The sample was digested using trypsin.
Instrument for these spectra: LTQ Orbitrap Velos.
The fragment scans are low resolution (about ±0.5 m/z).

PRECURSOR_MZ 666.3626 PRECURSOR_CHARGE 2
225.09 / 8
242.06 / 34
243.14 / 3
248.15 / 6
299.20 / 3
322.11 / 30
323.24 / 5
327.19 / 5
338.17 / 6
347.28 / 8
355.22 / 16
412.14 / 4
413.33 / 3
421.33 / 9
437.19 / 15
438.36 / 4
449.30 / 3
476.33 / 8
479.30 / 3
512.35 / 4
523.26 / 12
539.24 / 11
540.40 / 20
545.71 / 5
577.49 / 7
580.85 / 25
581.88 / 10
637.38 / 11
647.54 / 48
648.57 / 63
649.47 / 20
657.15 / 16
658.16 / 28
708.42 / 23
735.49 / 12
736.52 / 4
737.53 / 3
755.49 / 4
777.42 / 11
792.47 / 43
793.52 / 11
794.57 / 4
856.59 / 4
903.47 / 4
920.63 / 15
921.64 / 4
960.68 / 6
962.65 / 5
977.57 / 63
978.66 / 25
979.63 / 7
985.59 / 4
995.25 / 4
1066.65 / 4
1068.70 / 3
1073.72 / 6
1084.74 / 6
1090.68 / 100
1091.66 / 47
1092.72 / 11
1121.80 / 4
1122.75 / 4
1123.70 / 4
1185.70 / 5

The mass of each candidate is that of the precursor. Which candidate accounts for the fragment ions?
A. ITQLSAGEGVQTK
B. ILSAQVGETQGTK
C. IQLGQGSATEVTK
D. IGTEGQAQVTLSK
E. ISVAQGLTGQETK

Choose C, IQLGQGSATEVTK. Count of matched b and y ions: 4 for A, 3 for B, 20 for C, 6 for D and 3 for E.

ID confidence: confident
Assignments: 225.09 = b2-NH3, 242.06 = b2, 248.15 = y2, 347.28 = y3, 355.22 = b3, 476.33 = y4, 512.35 = a5, 523.26 = b5-NH3, 540.40 = b5, 577.49 = y5, 648.57 = y6, 649.47 = y6 iso1, 735.49 = y7, 736.52 = y7 iso1, 755.49 = b8, 792.47 = y8, 793.52 = y8 iso1, 856.59 = b9, 903.47 = y9-NH3, 920.63 = y9, 921.64 = y9 iso1, 977.57 = y10, 978.66 = y10 iso1, 985.59 = b10, 1066.65 = b11-H2O, 1073.72 = y11-NH3, 1084.74 = b11, 1090.68 = y11, 1091.66 = y11 iso1, 1185.70 = b12